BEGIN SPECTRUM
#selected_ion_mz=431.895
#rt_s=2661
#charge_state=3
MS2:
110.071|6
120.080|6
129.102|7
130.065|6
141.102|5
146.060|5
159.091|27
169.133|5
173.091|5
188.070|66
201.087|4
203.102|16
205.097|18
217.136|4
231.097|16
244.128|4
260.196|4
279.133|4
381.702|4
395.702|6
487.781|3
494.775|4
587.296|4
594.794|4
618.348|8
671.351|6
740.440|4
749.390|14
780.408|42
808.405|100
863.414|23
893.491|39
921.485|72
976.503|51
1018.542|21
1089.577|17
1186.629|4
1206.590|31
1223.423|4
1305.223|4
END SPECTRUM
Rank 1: AENRLSHLPAW
Est. probability: 0.99
Mods: none; Chemical formula: C58H88N18O16; Monoisotopic mass: 1292.6626 Da; Bond coverage: 6 of 10; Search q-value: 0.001; Residues whose order the peaks leave open: A1-E2, N3-S6
Explained peaks: {"imm(H)": 110.07, "imm(W)": 159.09, "a2": 173.09, "b2": 201.09, "y1": 205.10, "b7-H2O 2+": 395.70, "b6": 671.35, "a7": 780.41, "b7": 808.41, "a8": 893.49, "b8": 921.49, "b9": 1018.54, "b10": 1089.58}

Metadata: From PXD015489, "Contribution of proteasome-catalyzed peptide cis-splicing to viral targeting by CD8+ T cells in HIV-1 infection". The sample was obtained from Homo sapiens. The sample: strain: C8166; material: T cell line cells; treatment: HIV-1 IIIB infection; extract: HLA class I-bound peptides (W6/32 immunoprecipitation). No protease digestion was performed before the peptides were measured. The instrument was Orbitrap Fusion Lumos.